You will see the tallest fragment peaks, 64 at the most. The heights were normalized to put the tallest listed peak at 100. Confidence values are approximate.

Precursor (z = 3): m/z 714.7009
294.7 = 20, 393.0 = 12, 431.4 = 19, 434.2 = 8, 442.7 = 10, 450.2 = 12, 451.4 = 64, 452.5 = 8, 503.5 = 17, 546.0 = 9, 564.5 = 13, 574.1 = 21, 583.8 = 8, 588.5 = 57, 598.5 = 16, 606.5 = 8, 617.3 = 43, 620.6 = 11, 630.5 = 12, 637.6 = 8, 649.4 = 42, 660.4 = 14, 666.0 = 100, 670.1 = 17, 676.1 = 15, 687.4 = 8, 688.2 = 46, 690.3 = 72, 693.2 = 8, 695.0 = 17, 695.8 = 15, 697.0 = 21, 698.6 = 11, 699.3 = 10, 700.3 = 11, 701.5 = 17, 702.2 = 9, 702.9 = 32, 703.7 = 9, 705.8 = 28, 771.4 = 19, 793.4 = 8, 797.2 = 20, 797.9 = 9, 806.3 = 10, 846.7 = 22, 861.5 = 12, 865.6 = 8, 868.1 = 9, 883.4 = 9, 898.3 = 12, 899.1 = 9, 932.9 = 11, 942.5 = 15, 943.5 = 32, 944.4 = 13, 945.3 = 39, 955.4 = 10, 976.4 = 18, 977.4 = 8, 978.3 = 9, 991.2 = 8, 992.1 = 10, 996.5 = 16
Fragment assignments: 294.7 = y2++, 431.4 = y4++, 434.2 = b1, 451.4 = y1, 452.5 = y1 isotope, 574.1 = y7++, 583.8 = b8++, 588.5 = y2, 617.3 = b3-H3PO4, 630.5 = y8++, 666.0 = y9++, 687.4 = a3, 701.5 = y3, 771.4 = y11++, 861.5 = y4, 883.4 = b5, 976.4 = y5, 977.4 = y5 isotope, 996.5 = b6
What it could be:
* [+304.2071]-ES[+79.9663]NPALGIDC[+57.0215]LHK[+304.2071] 99%
Mods: a TMTpro tag on the N-terminus, phosphorylation on S2, carbamidomethylation on C10 and a TMTpro tag on K13
Elemental formula: C77[13C]14H151N20[15N]4O30PS
Theoretical neutral mass: 2141.0837 Da
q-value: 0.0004
Protein's organism: Mus musculus
Residues whose order the peaks leave open: N3-P4, G7-I8

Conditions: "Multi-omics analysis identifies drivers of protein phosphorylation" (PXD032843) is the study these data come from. This one is from Mus musculus. Sample conditions: strain: Collaborative Cross strains (mixed in multiplex); material: kidney; treatment: fasted 6 hours; extract: Fe-NTA phosphopeptide enrichment; multiplexed samples: male and female mice of 58 Collaborative Cross strains plus pooled reference. Proteins were digested with trypsin. Fragmented by CID. Fragment masses are of low resolution, good to about 0.5 m/z.